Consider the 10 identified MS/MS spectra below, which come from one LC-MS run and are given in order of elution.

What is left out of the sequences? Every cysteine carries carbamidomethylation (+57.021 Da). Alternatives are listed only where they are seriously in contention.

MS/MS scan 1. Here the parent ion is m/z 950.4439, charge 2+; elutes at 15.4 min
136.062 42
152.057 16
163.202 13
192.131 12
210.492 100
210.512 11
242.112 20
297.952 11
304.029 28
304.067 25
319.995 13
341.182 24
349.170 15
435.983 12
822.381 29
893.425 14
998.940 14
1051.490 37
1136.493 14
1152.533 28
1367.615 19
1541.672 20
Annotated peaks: 349.170 [y3]; 822.381 [y8]; 893.425 [y9]; 1051.490 [y11]; 1152.533 [y12]; 1367.615 [y14]; 1541.672 [y16]; 242.112 [b3-H2O]; 341.182 [b4-H2O]
Potential peptides:
- ASTVSSSQTGTAGSESISDK: 90%
PTMs: none
Formula: C74H126N22O36
Error: +1.4 ppm
Explained intensity: 40%
Bonds covered: 7 of 19
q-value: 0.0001

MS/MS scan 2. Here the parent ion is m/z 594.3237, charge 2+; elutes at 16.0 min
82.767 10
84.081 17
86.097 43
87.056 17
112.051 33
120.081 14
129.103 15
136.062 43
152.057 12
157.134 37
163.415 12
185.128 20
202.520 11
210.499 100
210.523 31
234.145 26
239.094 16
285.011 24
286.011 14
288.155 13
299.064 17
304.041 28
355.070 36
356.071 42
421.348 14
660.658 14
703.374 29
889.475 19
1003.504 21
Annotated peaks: 234.145 [y2]; 703.374 [y6]; 889.475 [y8]; 185.128 [b2]; 129.103 [y1-H2O]; 157.134 [a2]; 84.081 [imm. K-NH3]; 86.097 [imm. L/I]; 87.056 [imm. N]
Potential peptides:
- LANSVNNLQSK: 90%
PTMs: none
Formula: C49H86N16O18
Error: +1.9 ppm
Explained intensity: 31%
Bonds covered: 4 of 10
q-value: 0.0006

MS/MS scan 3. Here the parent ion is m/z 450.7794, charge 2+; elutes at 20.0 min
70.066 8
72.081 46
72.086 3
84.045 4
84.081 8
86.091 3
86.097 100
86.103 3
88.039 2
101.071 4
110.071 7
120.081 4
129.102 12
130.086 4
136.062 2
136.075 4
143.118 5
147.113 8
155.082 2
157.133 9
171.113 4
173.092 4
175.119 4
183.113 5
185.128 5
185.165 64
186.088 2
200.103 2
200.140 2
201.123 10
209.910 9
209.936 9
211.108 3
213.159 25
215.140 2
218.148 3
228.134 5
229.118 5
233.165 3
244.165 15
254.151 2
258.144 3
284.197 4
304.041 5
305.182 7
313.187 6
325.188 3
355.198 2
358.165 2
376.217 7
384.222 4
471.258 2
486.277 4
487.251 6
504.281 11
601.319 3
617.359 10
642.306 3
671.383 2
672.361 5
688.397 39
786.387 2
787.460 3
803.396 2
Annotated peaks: 147.113 [y1]; 218.148 [y2]; 305.182 [y3]; 376.217 [y4]; 504.281 [y5]; 617.359 [y6]; 688.397 [y7]; 787.460 [y8]; 213.159 [b2]; 284.197 [b3]; 129.102 [y1-H2O]; 130.086 [y1-NH3]; 200.140 [y2-H2O]; 201.123 [y2-NH3]; 487.251 [y5-NH3]; 185.165 [a2]; 143.118 [internal VA-CO]; 157.133 [internal AI-CO]; 171.113 [internal VA]; 185.128 [internal AI]; 200.103 [internal QA]; 313.187 [internal AIQ]; 384.222 [internal AIQA]; 72.081 [imm. V]; 84.045 [imm. Q-NH3]; 84.081 [imm. K-NH3]; 86.097 [imm. L/I]; 101.071 [imm. Q]
Potential peptides:
- LVAIQASAK: 99%
PTMs: none
Formula: C40H73N11O12
Error: +0.3 ppm
Explained intensity: 74%
Bonds covered: 8 of 8
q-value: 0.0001

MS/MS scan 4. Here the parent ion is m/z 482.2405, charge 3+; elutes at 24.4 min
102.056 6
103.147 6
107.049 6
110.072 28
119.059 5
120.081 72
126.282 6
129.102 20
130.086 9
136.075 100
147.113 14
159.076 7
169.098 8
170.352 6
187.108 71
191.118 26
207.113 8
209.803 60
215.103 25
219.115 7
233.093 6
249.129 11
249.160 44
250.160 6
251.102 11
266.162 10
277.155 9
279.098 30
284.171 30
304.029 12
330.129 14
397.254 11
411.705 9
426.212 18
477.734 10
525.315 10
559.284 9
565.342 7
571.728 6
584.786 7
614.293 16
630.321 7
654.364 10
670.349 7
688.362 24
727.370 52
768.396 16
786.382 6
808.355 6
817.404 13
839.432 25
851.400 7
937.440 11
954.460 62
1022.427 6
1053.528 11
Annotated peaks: 147.113 [y1]; 284.171 [y2]; 397.254 [y3]; 525.315 [y4]; 654.364 [y5]; 768.396 [y6]; 839.432 [y7]; 954.460 [y8]; 477.734 [y8^2+]; 1053.528 [y9]; 584.786 [y10^2+]; 277.155 [b2]; 129.102 [y1-H2O]; 130.086 [y1-NH3]; 266.162 [y2-H2O]; 411.705 [y7-NH3^2+]; 937.440 [y8-NH3]; 249.160 [a2]; 330.129 [internal DVD]; 102.056 [imm. E]; 110.072 [imm. H]; 136.075 [imm. Y]
Potential peptides:
- IYDVDANEQLHK: 99%
PTMs: none
Formula: C63H97N17O22
Error: +0.2 ppm
Explained intensity: 45%
Bonds covered: 10 of 11
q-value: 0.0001

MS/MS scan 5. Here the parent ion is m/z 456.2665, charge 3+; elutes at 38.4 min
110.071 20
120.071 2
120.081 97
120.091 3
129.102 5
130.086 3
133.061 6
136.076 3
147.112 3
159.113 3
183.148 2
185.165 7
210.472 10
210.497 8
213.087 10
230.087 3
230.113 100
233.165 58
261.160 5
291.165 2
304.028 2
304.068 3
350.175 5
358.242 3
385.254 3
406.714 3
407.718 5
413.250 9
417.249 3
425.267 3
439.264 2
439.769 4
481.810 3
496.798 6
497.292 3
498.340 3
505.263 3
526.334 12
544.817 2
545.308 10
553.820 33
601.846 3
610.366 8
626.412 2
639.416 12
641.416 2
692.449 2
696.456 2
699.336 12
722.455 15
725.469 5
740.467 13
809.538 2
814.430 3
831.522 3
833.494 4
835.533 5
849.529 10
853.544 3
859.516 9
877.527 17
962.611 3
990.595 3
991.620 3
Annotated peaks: 147.112 [y1]; 159.113 [y3^2+]; 496.798 [y9^2+]; 553.820 [y11^2+]; 610.366 [y12^2+]; 261.160 [b2]; 129.102 [y1-H2O]; 130.086 [y1-NH3]; 544.817 [y11-H2O^2+]; 545.308 [y11-NH3^2+]; 233.165 [a2]; 120.081 [imm. F]
Potential peptides:
- FLGGTTRLFGGLK: 90%
PTMs: none
Formula: C64H103N17O16
Error: +0.6 ppm
Explained intensity: 38%
Bonds covered: 5 of 12
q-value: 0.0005

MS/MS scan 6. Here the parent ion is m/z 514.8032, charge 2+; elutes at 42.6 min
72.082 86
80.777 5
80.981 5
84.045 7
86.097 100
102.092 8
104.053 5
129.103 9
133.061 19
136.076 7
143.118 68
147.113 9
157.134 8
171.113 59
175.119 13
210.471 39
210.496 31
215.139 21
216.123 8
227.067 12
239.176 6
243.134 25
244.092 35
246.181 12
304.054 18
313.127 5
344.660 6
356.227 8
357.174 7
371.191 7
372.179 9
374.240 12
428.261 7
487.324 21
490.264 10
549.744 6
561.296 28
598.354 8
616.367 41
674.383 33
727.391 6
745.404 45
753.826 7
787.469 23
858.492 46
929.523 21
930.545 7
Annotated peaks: 147.113 [y1]; 246.181 [y2]; 374.240 [y3]; 487.324 [y4]; 616.367 [y5]; 745.404 [y6]; 858.492 [y7]; 929.523 [y8]; 171.113 [b2]; 129.103 [y1-H2O]; 356.227 [y3-H2O]; 598.354 [y5-H2O]; 143.118 [a2]; 215.139 [internal LE-CO]; 243.134 [internal LE]; 371.191 [internal ELQ]; 372.179 [internal LEE]; 72.082 [imm. V]; 84.045 [imm. E-H2O]; 86.097 [imm. L/I]
Potential peptides:
- VALEELQVK: 99%
PTMs: none
Formula: C46H81N11O15
Error: +0.5 ppm
Explained intensity: 63%
Bonds covered: 8 of 8
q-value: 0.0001

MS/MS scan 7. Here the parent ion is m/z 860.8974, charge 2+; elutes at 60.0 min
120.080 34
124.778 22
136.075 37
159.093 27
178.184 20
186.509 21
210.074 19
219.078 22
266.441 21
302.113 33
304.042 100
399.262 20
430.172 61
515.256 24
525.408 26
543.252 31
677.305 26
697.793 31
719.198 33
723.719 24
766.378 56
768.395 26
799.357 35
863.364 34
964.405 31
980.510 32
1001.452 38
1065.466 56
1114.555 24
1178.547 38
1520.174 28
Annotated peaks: 677.305 [y6]; 863.364 [y8]; 964.405 [y9]; 1065.466 [y10]; 1178.547 [y11]; 430.172 [b4]; 543.252 [b5]; 1114.555 [y11-CH4SO]; 159.093 [imm. W]
Potential peptides:
- GAWDIITTGEPNM(+15.99)GSR: 90%
PTMs: oxidation on M13
Formula: C72H113N21O26S
Error: -4.9 ppm
Explained intensity: 32%
Bonds covered: 6 of 15
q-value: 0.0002

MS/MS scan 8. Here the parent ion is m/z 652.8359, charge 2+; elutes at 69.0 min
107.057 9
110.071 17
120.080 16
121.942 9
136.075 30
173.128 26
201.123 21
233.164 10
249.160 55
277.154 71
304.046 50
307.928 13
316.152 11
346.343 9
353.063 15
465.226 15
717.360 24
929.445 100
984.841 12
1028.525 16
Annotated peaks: 717.360 [y6]; 929.445 [y8]; 465.226 [y8^2+]; 277.154 [b2]; 249.160 [a2]; 136.075 [imm. Y]
Potential peptides:
- IYVPDAADVWR: 90%
PTMs: none
Formula: C61H89N15O17
Error: +0.9 ppm
Explained intensity: 56%
Bonds covered: 3 of 10
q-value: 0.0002

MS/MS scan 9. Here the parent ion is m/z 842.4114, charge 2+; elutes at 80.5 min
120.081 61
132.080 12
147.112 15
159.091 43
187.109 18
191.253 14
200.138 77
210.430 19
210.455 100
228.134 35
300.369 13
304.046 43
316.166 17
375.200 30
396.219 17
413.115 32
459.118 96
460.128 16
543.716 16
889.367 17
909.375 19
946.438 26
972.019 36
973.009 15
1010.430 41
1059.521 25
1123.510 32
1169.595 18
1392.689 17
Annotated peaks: 147.112 [y1]; 909.375 [y7]; 1010.430 [y8]; 1123.510 [y9]; 228.134 [b2]; 375.200 [b3]; 946.438 [y8-CH4SO]; 1059.521 [y9-CH4SO]; 1392.689 [y12-CH4SO]; 200.138 [a2]; 120.081 [imm. F]
Potential peptides:
- NLFSVLTEEEEVM(+15.99)K: 90%
PTMs: oxidation on M13
Formula: C73H118N16O27S
Error: +0.6 ppm
Explained intensity: 41%
Bonds covered: 6 of 13
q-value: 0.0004

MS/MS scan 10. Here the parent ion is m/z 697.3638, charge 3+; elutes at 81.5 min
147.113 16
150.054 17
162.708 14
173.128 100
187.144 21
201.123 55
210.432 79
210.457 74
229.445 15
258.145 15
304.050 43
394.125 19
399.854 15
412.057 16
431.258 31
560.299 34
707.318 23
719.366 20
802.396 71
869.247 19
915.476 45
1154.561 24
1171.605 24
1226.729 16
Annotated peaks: 147.113 [y1]; 431.258 [y4]; 560.299 [y5]; 802.396 [y7]; 915.476 [y8]; 1171.605 [y10]; 201.123 [b2]; 707.318 [b6]; 258.145 [y2-NH3]; 1154.561 [y10-NH3]; 173.128 [a2]; 394.125 [internal DYD]
Potential peptides:
- SLLDYDIVQQINQEGVQK: 90%
PTMs: none
Formula: C91H148N24O32
Error: +0.2 ppm
Explained intensity: 57%
Bonds covered: 8 of 17
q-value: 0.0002

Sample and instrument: This sample is of Toxoplasma gondii origin. Protein digestion was performed with trypsin. These spectra were measured on Q Exactive HF.